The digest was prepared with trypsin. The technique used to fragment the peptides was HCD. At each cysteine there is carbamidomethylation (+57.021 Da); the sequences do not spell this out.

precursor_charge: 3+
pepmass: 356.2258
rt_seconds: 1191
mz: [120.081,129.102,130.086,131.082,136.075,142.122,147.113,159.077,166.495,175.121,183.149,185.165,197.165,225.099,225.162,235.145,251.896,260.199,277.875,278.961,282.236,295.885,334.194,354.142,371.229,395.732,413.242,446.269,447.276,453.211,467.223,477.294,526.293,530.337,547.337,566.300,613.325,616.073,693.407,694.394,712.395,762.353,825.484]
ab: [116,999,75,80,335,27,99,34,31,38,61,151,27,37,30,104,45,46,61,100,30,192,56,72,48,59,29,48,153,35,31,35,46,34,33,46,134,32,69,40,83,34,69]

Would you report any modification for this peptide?
No, none to report.

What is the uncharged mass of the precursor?
1065.656 Da = 3 × (m/z − 1.00728).

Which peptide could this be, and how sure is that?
{"LKLVSHELK": 0.99}

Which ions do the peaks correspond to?
- y1-H2O, 129.102
- y1-NH3, 130.086
- y1, 147.113
- b2-NH3, 225.162
- y2, 260.199
- int(SHE), 354.142
- y3-H2O, 371.229
- b7-NH3 2+, 395.732
- y7 2+, 413.242
- int(VSHE), 453.211
- int(SHEL), 467.223
- y8 2+, 477.294
- y4, 526.293
- y5, 613.325
- y6-H2O, 694.394
- y6, 712.395
- y7, 825.484

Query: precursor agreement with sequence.
Error +0.9 ppm vs. calculated m/z 356.2255.